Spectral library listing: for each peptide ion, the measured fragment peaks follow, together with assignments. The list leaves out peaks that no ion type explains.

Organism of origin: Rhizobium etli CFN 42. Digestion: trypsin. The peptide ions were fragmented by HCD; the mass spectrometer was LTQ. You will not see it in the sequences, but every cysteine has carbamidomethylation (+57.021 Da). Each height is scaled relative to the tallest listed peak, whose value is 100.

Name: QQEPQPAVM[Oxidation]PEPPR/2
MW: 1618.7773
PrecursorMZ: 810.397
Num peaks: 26
175.119 17 y1
198.124 7 internal PQ-CO
226.119 66 internal PQ
239.114 28 b2-H2O
240.098 64 b2-NH3
257.125 25 b2
352.200 6 y3-NH3
368.158 51 b3-H2O
369.140 15 b3-NH3
369.225 62 y3
386.167 31 b3
415.204 8 internal PAVM[Oxidation]
505.262 22 y9 2+
594.254 7 b5-NH3
595.322 47 y5
678.357 7 y6-CH4SO
742.355 40 y6
801.394 42 prec-H2O 2+
841.426 15 y7
945.516 75 y9-CH4SO
1009.516 100 y9
1137.566 6 y10
1170.630 96 y11-CH4SO
1234.626 86 y11
1299.674 18 y12-CH4SO
1363.665 16 y12
Certainty: 0.99

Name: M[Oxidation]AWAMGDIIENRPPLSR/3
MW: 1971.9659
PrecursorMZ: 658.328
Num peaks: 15
159.092 30 imm W
175.119 14 y1
191.085 40 a2
219.080 23 b2
341.162 10 b3-CH4SO
405.160 29 b3
420.247 10 y7 2+
476.196 9 b4
569.341 10 y5
597.852 29 y10 2+
683.877 44 y12 2+
749.397 52 y13 2+
784.916 100 y14 2+
877.956 80 y15 2+
913.476 21 y16 2+
Certainty: 0.99

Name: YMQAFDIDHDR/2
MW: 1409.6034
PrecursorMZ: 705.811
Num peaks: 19
110.072 34 imm H
120.081 19 imm F
136.076 56 imm Y
175.119 73 y1
219.113 58 internal AF
260.107 17 internal MQ
267.117 82 a2
295.111 21 b2
423.170 31 b3
427.206 67 y3
542.231 18 y4
549.753 22 y9-H2O 2+
550.247 40 y9-NH3 2+
655.318 42 y5
770.345 41 y6
917.413 84 y7
988.449 100 y8
1099.484 39 y9-NH3
1116.510 45 y9
Certainty: 0.99

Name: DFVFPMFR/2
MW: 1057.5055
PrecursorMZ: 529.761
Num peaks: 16
120.081 13 imm F
175.120 8 y1
219.150 10 internal FV-CO
235.108 100 a2
247.145 3 internal FV
263.103 73 b2
275.645 12 y4 2+
305.161 2 y2-NH3
349.179 3 y5 2+
362.172 19 b3
453.229 4 y3
533.255 7 y4-NH3
550.282 91 y4
680.324 5 y5-NH3
697.351 97 y5
796.420 60 y6
Certainty: 0.99

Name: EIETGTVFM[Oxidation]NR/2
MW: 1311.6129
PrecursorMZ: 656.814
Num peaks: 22
175.119 41 y1
201.124 20 internal TV
213.087 12 internal ET-H2O
215.140 100 a2
225.124 23 b2-H2O
231.098 12 internal ET
243.134 30 b2
289.162 11 y2
354.167 16 b3-H2O
436.198 17 y3
519.269 21 y4-CH4SO
583.266 68 y4
618.336 13 y5-CH4SO
682.336 32 y5
719.388 11 y6-CH4SO
776.407 32 y7-CH4SO
783.384 24 y6
840.406 57 y7
877.455 39 y8-CH4SO
941.454 62 y8
1006.497 34 y9-CH4SO
1070.496 61 y9
Certainty: 0.99

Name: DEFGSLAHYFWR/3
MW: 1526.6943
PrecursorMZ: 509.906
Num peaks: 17
110.072 17 imm H
120.081 53 imm F
175.120 35 y1
217.083 100 a2
245.077 49 b2
292.130 16 internal FGS
396.190 11 y5-NH3 2+
404.699 31 y5 2+
440.217 18 y6 2+
508.268 22 y3
540.275 21 y8 2+
559.781 12 y9-H2O 2+
568.787 64 y9 2+
642.321 57 y10 2+
671.332 54 y4
808.391 63 y5
879.428 53 y6
Certainty: 0.99